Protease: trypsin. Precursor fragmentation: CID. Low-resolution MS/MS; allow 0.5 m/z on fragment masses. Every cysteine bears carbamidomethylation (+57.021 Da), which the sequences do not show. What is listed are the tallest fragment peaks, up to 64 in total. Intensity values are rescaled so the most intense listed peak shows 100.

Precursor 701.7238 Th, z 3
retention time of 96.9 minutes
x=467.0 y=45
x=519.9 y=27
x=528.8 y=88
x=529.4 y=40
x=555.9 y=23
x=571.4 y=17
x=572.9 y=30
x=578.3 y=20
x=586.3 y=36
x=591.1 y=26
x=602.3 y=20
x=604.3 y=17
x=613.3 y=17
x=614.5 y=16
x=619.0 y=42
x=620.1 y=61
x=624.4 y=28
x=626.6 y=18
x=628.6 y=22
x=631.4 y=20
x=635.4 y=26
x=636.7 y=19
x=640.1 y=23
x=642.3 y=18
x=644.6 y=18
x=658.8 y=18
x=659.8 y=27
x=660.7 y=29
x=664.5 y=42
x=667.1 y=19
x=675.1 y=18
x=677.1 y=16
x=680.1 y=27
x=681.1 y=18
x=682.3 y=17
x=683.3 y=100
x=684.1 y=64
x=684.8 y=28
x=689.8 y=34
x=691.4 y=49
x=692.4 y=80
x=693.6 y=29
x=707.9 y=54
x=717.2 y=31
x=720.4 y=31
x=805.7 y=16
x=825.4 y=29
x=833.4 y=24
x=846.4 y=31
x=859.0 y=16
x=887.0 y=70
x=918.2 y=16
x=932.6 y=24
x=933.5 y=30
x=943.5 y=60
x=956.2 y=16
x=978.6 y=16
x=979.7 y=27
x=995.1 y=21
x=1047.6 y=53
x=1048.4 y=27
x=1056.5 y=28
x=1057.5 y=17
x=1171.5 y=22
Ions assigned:
| m/z | ion |
|---|---|
| 602.3 | y6 |
| 717.2 | y7 |
| 846.4 | y8 |
| 1056.5 | y10 |
| 528.8 | y10²⁺ |
| 1171.5 | y11 |
| 586.3 | y11²⁺ |
| 692.4 | y13²⁺ |
| 720.4 | b7 |
| 833.4 | b8 |
| 932.6 | b9 |
| 1047.6 | b10 |
| 572.9 | b11²⁺ |
| 887.0 | b17²⁺ |
| 943.5 | b18²⁺ |
| 1048.4 | b10 isotope |
| 1057.5 | y10 isotope |
Assignment: IPPVLAELVDPLEDAEAIAK (firm)
Elemental formula: C96H159N21O31
Observed mass: 2102.150 Da
Stretches of unproven order: I1-E7, A15-A17, A19-K20